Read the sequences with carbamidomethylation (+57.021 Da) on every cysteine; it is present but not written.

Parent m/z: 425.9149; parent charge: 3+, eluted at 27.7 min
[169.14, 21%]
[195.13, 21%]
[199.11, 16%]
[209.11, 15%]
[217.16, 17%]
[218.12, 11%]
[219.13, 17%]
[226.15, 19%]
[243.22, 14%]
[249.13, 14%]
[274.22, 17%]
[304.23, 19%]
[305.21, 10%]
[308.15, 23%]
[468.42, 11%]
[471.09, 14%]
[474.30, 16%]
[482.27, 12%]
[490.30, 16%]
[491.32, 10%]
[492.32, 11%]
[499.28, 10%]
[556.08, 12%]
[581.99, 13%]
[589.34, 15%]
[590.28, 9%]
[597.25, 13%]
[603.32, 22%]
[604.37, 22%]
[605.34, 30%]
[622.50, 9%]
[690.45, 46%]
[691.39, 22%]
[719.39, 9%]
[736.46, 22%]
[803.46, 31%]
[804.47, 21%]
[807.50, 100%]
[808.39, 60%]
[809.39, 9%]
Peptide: ILNKPLDYTAK
Est. probability: 99%
Mods: none; Calculated monoisotopic mass: 1274.7234 Da; Error: -0.4 ppm; Matched intensity: 30%; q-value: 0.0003; Neutral mass: 1274.723 Da; Residues whose order the peaks leave open: L2-N3, P5-L6, Y8-K11
Fragment assignments:
[169.14, 21%] (unknown)
[195.13, 21%] (unknown)
[199.11, 16%] (a2)
[209.11, 15%] (b2-H2O)
[217.16, 17%] (unknown)
[218.12, 11%] (unknown)
[219.13, 17%] (unknown)
[226.15, 19%] (unknown)
[243.22, 14%] (unknown)
[249.13, 14%] (unknown)
[274.22, 17%] (unknown)
[304.23, 19%] (unknown)
[305.21, 10%] (unknown)
[308.15, 23%] (unknown)
[468.42, 11%] (y8²⁺)
[471.09, 14%] (unknown)
[474.30, 16%] (unknown)
[482.27, 12%] (y4)
[490.30, 16%] (unknown)
[491.32, 10%] (unknown)
[492.32, 11%] (unknown)
[499.28, 10%] (unknown)
[556.08, 12%] (unknown)
[581.99, 13%] (y10²⁺)
[589.34, 15%] (unknown)
[590.28, 9%] (unknown)
[597.25, 13%] (y5)
[603.32, 22%] (unknown)
[604.37, 22%] (unknown)
[605.34, 30%] (unknown)
[622.50, 9%] (unknown)
[690.45, 46%] (unknown)
[691.39, 22%] (unknown)
[719.39, 9%] (unknown)
[736.46, 22%] (unknown)
[803.46, 31%] (unknown)
[804.47, 21%] (unknown)
[807.50, 100%] (y7)
[808.39, 60%] (y7 isotope)
[809.39, 9%] (unknown)

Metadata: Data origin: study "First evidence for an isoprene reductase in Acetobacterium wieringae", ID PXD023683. Recorded for this sample: organism: enrichment culture (Acetobacterium wieringae and Comamonas sp.); material: cells; medium: H2/bicarbonate minimal medium; treatment: isoprene; time: 10 days. Protein cleavage by trypsin. Instrument: Orbitrap Fusion Lumos; fragmentation: HCD. MS2 resolution: low (0.5 m/z tolerance).